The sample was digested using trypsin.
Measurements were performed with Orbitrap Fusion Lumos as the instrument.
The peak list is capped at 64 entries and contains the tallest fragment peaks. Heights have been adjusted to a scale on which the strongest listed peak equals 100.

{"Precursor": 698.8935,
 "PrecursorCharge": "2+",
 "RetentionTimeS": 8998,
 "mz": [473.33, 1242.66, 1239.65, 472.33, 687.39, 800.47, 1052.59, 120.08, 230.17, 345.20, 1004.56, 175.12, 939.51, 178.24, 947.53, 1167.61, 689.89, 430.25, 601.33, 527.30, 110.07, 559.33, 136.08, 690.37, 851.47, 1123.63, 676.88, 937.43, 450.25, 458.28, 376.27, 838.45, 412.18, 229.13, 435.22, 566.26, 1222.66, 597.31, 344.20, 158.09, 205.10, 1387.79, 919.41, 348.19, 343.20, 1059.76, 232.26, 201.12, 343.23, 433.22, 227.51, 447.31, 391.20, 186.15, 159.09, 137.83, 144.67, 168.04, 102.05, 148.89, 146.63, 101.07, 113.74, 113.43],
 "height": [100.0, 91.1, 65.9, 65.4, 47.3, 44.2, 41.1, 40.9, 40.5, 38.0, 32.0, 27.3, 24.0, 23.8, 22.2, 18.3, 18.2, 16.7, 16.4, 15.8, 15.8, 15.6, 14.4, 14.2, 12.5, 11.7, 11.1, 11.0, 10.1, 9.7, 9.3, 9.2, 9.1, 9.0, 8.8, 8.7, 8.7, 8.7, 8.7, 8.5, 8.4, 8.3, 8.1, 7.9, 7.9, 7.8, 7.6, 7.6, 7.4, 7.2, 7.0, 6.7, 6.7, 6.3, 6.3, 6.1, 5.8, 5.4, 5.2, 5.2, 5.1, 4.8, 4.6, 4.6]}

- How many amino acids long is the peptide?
  A total of 10 residues.

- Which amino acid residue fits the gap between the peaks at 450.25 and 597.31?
  That is a gap of 147.06, so it matches phenylalanine (F) (residue mass 147.07).

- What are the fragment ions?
  y1 (175.12), y4 (450.25), y5 (597.31), y7 (838.45), y8 (939.51), y9 (1052.59), b1 (345.20), b2 (458.28), b3 (559.33), b4 (687.39), b5 (800.47), b6 (947.53), b7 (1004.56), b9 (1222.66), y1-NH3 (158.09), y2-NH3 (229.13), y4-NH3 (433.22), p-H2O++ (689.89), p-NH3++ (690.37), int. LTQ (343.20), Imm-Q (101.07), Imm-F (120.08), cleaved tag (230.17)

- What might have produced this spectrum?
  - [+229.1629]-DLTQLFGFAR	0.99

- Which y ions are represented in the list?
  y1, y4, y5, y7, y8 and y9.